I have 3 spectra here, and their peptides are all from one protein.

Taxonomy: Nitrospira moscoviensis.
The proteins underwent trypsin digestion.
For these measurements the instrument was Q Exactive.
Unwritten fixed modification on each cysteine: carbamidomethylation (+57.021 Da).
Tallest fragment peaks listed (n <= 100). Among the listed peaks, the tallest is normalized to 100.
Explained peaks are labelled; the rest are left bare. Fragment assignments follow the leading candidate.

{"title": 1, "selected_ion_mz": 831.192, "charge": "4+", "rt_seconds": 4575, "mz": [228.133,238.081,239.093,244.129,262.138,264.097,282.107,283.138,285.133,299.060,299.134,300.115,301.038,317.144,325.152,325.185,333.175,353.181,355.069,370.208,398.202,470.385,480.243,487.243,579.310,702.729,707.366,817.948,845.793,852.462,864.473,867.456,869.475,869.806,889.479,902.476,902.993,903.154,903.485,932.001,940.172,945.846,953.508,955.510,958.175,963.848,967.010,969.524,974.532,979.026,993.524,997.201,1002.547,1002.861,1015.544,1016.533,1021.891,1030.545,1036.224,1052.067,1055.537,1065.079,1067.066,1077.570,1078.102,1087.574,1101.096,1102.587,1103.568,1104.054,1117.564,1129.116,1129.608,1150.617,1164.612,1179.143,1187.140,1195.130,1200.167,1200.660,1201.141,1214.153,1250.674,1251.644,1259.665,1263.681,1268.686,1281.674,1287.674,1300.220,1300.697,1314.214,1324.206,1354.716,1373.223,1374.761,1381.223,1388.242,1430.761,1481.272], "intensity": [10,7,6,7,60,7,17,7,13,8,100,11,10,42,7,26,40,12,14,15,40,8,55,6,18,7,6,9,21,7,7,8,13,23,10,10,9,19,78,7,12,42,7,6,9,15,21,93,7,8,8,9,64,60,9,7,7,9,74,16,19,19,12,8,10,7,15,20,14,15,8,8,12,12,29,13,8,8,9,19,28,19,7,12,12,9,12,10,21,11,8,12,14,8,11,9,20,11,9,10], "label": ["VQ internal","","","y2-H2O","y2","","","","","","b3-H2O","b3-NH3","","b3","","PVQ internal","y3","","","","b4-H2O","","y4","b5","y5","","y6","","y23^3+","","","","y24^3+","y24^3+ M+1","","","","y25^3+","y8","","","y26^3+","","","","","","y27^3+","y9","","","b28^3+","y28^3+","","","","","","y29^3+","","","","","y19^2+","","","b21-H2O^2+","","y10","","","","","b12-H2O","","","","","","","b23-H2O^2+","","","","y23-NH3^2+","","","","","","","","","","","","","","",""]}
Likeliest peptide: SQTVAQTAPGARPPIRPLTEFEAPVQVFADK
Conf.: 99%

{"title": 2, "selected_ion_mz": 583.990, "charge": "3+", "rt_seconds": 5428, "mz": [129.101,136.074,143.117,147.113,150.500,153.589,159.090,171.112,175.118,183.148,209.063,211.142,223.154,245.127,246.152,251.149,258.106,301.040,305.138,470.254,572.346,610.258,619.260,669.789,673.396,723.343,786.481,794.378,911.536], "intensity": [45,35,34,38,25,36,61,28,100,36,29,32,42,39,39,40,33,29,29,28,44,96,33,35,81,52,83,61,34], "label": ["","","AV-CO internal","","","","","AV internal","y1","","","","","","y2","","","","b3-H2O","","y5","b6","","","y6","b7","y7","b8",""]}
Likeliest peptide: HANATDLAAVLTNLVAR
Conf.: 99%

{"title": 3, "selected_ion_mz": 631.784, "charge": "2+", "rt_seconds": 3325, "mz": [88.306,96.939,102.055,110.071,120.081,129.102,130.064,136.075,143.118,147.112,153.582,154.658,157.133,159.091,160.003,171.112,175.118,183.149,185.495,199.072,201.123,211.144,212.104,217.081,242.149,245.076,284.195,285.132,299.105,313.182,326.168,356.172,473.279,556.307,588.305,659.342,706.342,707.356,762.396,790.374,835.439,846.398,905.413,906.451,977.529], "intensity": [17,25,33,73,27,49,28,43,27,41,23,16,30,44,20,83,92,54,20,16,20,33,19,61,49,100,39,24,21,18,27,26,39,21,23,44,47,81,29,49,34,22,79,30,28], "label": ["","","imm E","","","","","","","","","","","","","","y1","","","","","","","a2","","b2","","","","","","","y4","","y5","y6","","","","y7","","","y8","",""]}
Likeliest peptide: DEIDMADLNAR
Conf.: 99%

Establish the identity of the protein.
Putative general secretion pathway protein D (NITMOv2_4575, A0A0K2GJ26).

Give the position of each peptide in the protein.
HANATDLAAVLTNLVAR (181-197), SQTVAQTAPGARPPIRPLTEFEAPVQVFADK (198-228), DEIDMADLNAR (511-521).

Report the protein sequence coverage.
Out of 567 residues, 59; that is 10%.